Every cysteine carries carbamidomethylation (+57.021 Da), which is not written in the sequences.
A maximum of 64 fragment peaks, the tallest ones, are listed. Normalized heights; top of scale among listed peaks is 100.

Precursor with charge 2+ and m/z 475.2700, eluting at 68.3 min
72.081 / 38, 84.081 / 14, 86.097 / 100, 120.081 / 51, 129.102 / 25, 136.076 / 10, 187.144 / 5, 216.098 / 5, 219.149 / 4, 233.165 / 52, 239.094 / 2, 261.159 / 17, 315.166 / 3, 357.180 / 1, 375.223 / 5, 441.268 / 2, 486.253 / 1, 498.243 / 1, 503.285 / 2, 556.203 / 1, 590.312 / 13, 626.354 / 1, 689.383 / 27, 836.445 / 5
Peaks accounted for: 375.223 = y3 +LDK, 503.285 = y4 +Q, 590.312 = y5 +S, 689.383 = y6 +V, 836.445 = y7 +F, 261.159 = b2 +LF, 129.102 = y1-H2O, 486.253 = y4-NH3, 233.165 = a2, 216.098 = internal-SQ, 315.166 = internal-VSQ, 72.081 = V immonium, 84.081 = K-NH3 immonium, 86.097 = L/I immonium, 120.081 = F immonium
First choice: LFVSQLDK
Match probability: 0.99
Modified residues: none
Chemical formula: C44H72N10O13
Calculated monoisotopic mass: 948.5280 Da
Explained intensity: 93%
Backbone bonds with an ion: 5 of 7
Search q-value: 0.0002
Source protein: Saposin B-type domain-containing protein (spp-10, Q18276)
Protein's organism: Caenorhabditis elegans
Precursor neutral mass: 948.525 Da

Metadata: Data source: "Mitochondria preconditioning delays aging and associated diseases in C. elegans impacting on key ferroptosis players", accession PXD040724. The sample was taken from Caenorhabditis elegans. Recorded for this sample: material: whole worms; extract: tryptic digest of worm lysate. Protein digestion was performed with trypsin. The mass spectrometer used for acquisition was Q Exactive.